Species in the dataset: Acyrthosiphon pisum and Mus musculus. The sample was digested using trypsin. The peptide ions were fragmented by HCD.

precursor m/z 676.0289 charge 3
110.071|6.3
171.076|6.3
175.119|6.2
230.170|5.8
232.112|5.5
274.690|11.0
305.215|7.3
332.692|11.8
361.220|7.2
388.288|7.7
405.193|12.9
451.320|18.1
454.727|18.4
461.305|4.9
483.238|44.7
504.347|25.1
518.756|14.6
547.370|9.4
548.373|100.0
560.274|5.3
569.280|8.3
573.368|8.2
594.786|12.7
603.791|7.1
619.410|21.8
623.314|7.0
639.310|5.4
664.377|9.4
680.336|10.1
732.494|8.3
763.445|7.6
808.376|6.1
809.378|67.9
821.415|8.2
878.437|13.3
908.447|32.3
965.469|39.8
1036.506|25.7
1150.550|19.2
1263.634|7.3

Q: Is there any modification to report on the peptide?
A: Yes. Reportable: a TMTpro tag on K2 and carbamidomethylation on C3.

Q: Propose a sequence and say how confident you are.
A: AK(tmtpro)C(cam)VINASGPFTDSVR, almost certain, 99%

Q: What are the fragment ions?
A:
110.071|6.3 ?
171.076|6.3 ?
175.119|6.2 y1
230.170|5.8 ?
232.112|5.5 ?
274.690|11.0 ?
305.215|7.3 tag ion
332.692|11.8 b3++
361.220|7.2 y3
388.288|7.7 ?
405.193|12.9 ?
451.320|18.1 ?
454.727|18.4 ?
461.305|4.9 ?
483.238|44.7 y9++
504.347|25.1 b2
518.756|14.6 y10++
547.370|9.4 ?
548.373|100.0 ?
560.274|5.3 ?
569.280|8.3 ?
573.368|8.2 ?
594.786|12.7 ?
603.791|7.1 ?
619.410|21.8 ?
623.314|7.0 y12-H2O++
639.310|5.4 ?
664.377|9.4 b3
680.336|10.1 ?
732.494|8.3 ?
763.445|7.6 b4
808.376|6.1 ?
809.378|67.9 ?
821.415|8.2 y7
878.437|13.3 y8
908.447|32.3 ?
965.469|39.8 y9
1036.506|25.7 y10
1150.550|19.2 y11
1263.634|7.3 y12

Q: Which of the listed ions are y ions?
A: y1, y3, y7, y8, y9, y10, y11 and y12.

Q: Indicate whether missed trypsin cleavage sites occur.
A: Missed cleavages: 1; C-terminal to K2.